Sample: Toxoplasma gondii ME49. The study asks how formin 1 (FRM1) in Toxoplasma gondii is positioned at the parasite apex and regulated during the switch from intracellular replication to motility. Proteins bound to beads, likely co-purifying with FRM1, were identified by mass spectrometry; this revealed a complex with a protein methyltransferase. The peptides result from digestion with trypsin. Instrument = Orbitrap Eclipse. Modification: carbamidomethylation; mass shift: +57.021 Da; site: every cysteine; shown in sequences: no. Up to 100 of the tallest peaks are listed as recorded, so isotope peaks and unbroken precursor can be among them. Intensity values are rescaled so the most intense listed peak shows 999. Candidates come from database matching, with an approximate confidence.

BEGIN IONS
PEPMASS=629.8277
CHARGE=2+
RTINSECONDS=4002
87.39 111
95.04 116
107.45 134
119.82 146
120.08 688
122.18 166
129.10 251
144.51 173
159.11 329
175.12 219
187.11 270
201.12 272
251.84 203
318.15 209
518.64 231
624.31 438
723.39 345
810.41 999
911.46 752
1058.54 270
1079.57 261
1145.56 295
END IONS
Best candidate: LSFTSVQSFSR (confidence 99%)
Modifications: none
Calculated monoisotopic mass: 1257.6354 Da
Share of listed intensity explained: 71%
Backbone bonds with an ion: 7 of 10
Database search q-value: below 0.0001
Protein's organism: Toxoplasma gondii
Precursor neutral mass: 1257.641 Da
Residues whose order the peaks leave open: Q7-S10
Fragment matches:
810.41 → y7
911.46 → y8
120.08 → imm. F
624.31 → y5
723.39 → y6
159.11 → internal SV-CO
1145.56 → y10
201.12 → b2
187.11 → internal SV
1058.54 → y9
175.12 → y1